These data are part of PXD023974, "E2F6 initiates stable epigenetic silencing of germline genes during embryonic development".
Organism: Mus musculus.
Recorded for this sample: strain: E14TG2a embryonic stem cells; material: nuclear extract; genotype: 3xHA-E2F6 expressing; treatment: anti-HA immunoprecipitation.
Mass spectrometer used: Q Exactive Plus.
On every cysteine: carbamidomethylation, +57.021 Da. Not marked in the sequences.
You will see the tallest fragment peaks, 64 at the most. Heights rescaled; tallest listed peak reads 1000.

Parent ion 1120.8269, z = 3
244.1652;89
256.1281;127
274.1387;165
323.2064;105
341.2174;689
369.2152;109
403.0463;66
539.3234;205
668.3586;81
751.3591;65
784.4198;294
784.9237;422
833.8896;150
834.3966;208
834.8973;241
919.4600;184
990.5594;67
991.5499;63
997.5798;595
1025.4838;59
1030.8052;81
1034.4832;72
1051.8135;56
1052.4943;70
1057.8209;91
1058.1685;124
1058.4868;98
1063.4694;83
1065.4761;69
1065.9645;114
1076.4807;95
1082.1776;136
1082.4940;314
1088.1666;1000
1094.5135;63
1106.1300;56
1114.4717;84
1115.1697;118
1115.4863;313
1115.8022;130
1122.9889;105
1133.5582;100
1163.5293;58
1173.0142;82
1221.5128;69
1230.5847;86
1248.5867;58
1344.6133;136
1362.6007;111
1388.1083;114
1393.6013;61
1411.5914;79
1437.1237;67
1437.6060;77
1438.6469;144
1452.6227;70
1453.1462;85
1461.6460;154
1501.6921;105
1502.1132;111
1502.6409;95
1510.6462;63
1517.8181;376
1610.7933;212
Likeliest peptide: TATLTSGEEKPDRDLGNCS(ph)DVDNHEPTPPK
Chance of being right: 99%
Lower-ranked matches: none
Mods: phosphorylation on S19
Theoretical neutral mass: 3359.4613 Da
Precursor mass error: -0.7 ppm
Share of listed intensity explained: 56%
Bond coverage: 14 of 29
Source protein: G patch domain-containing protein 4 (Gpatch4, Q3TFK5)
Protein's organism: Mus musculus
Explained peaks: 244.1652 = y2, 256.1281 = b3-H2O, 274.1387 = b3, 323.2064 = y3-H2O, 341.2174 = y3, 369.2152 = b4-H2O, 539.3234 = y5, 668.3586 = y6, 751.3591 = b14++, 919.4600 = y8, 1034.4832 = y9, 1063.4694 = y28+++, 1065.4761 = b20-H3PO4++, 1065.9645 = y18++, 1088.1666 = precursor-H3PO4+++, 1114.4717 = b20++, 1115.1697 = precursor-NH3+++, 1115.4863 = precursor-NH3+++ isotope, 1115.8022 = precursor-NH3+++ 2nd isotope, 1122.9889 = y20-H3PO4++, 1133.5582 = y10, 1221.5128 = b22++, 1230.5847 = b12, 1248.5867 = y11, 1344.6133 = y24-H3PO4++, 1362.6007 = b25-H3PO4++, 1388.1083 = y25-H3PO4++, 1393.6013 = y24++, 1411.5914 = b25++, 1437.1237 = y25++, 1437.6060 = y25++ isotope, 1438.6469 = y26-H3PO4++, 1461.6460 = b27-H3PO4++, 1501.6921 = b14, 1502.1132 = b27-NH3++, 1510.6462 = b27++